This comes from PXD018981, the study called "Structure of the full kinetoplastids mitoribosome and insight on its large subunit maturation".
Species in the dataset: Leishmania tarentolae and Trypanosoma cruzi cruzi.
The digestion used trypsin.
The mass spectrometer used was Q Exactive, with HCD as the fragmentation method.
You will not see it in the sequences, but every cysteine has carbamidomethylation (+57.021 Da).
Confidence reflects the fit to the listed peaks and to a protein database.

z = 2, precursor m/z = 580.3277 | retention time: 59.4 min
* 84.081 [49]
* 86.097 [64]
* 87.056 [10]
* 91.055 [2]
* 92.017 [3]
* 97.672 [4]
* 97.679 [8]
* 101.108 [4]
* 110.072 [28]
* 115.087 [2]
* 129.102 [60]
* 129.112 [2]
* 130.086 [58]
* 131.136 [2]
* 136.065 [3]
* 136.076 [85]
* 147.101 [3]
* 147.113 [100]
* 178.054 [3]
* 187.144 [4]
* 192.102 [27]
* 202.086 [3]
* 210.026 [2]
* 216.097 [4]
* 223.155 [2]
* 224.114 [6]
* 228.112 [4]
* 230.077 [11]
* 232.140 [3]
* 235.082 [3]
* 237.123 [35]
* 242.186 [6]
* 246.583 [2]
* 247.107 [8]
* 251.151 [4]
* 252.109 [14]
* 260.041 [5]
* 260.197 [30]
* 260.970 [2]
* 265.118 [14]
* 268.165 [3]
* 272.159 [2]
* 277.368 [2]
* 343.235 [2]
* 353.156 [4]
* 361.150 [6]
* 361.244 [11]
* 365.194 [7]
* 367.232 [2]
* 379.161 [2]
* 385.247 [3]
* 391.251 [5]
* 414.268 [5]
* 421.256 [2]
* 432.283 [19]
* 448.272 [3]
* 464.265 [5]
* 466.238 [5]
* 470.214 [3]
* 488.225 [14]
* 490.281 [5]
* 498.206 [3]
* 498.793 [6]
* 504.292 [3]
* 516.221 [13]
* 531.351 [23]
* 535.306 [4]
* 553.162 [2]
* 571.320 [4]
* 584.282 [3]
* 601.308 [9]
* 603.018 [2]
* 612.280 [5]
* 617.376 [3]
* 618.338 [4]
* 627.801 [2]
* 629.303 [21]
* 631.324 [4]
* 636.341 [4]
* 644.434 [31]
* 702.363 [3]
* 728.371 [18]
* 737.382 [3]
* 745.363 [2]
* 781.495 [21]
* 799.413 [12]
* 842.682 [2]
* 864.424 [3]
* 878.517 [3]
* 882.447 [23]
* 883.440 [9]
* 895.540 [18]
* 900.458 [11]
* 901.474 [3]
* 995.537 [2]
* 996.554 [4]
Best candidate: YTNHLVATLK
Match probability: 0.99
Also possible: none
Molecular formula: C53H86N14O15
Monoisotopic mass: 1158.6397 Da
Error: +1.0 ppm
Share of listed intensity explained: 85%
Cleavages seen: 9 of 9
Organism: Leishmania tarentolae
Measured neutral mass: 1158.641 Da
Identified fragments:
y1	147.113
imm. Y	136.076
imm. L/I	86.097
y1-H2O	129.102
y1-NH3	130.086
imm. K-NH3	84.081
a2	237.123
y6	644.434
y2	260.197
imm. H	110.072
y5	531.351
b8-H2O	882.447
y7	781.495
b5	629.303
y4	432.283
y8	895.540
b6	728.371
a4	488.225
b2	265.118
int NH	252.109
b4	516.221
b7	799.413
y3	361.244
b8	900.458
imm. N	87.056
a5	601.308
b8-NH3	883.440
b2-H2O	247.107
int NHL	365.194
b3-H2O	361.150
int NH-CO	224.114
y2-H2O	242.186
y9++	498.793
y9-NH3++	490.281
int TNHL	466.238
int NHLV	464.265
y7++	391.251
b5-NH3	612.280
y4-H2O	414.268
int HL	251.151
int TN	216.097
imm. K	101.108
int TNH	353.156
precursor-H2O++	571.320
y8-NH3	878.517
int LVAT	385.247
y8++	448.272
b4-H2O	498.206
int HL-CO	223.155
int HLVA	421.256
b3	379.161
b9-H2O	995.537
int VAT	272.159
y3-H2O	343.235